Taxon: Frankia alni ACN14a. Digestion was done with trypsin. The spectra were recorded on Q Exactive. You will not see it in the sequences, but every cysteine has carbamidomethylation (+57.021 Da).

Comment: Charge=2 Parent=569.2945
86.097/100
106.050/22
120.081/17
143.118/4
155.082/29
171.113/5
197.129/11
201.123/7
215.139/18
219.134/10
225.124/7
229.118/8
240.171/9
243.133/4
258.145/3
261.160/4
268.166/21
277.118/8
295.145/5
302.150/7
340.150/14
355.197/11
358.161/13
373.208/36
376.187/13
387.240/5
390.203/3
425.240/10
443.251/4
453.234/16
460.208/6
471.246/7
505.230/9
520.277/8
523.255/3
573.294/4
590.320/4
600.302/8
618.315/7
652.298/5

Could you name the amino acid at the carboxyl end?
Serine, S.

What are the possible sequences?
EIDLFFPGLS - 99%

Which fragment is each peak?
86.097 imm(L/I); 106.050 y1; 120.081 imm(F); 143.118 int GL-CO; 155.082 int PG; 171.113 int GL; 201.123 y2-H2O; 215.139 a2; 219.134 y2; 225.124 b2-H2O; 229.118 int ID; 243.133 b2; 258.145 y3-H2O; 261.160 int LF; 268.166 int PGL; 295.145 int FF; 302.150 int FPG; 340.150 b3-H2O; 355.197 y4-H2O; 358.161 b3; 373.208 y4; 376.187 int DLF; 443.251 a4; 453.234 b4-H2O; 471.246 b4; 520.277 y5; 523.255 int DLFF; 590.320 a5; 600.302 b5-H2O; 618.315 b5

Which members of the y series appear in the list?
y1, y2, y4 and y5.